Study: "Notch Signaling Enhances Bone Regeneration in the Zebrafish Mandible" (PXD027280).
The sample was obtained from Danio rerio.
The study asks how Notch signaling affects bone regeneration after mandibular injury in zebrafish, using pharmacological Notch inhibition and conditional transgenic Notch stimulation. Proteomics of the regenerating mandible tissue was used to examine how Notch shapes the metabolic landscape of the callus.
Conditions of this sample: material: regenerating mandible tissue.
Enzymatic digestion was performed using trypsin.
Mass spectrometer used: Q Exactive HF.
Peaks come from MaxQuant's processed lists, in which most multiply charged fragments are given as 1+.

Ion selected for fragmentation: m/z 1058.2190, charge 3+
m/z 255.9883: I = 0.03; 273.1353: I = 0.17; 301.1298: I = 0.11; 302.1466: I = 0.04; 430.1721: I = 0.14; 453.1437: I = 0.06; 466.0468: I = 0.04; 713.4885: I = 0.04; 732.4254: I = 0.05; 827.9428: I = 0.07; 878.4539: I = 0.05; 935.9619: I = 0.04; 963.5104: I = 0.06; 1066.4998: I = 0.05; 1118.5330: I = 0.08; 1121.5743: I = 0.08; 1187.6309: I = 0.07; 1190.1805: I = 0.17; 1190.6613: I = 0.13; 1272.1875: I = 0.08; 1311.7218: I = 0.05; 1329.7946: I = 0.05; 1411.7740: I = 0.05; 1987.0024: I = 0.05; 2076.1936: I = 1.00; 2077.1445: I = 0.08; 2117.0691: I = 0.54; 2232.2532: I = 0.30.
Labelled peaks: 732.4254 = y6 | 1411.7740 = y12 | 2076.1936 = y18 | 2232.2532 = y20 +GV | 1190.1805 = y21++ +F | 301.1298 = b2 +NW | 430.1721 = b3 +E | 273.1353 = a2
Hits:
  NWESNYFGVPLQNLVTPDRPIPLFVEK (prob. 0.90)
Formula: C149H222N36O41; Mass error: -1.3 ppm; Backbone bonds with an ion: 7 of 26; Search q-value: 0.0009; Protein match: Rho GTPase-activating protein 5 (arhgap5, F1R372); Species: Danio rerio; Measured neutral mass: 3171.635 Da; Stretches of unproven order: N1-W2, S4-Y6, G8-V9, P10-V15, T16-I21, P22-K27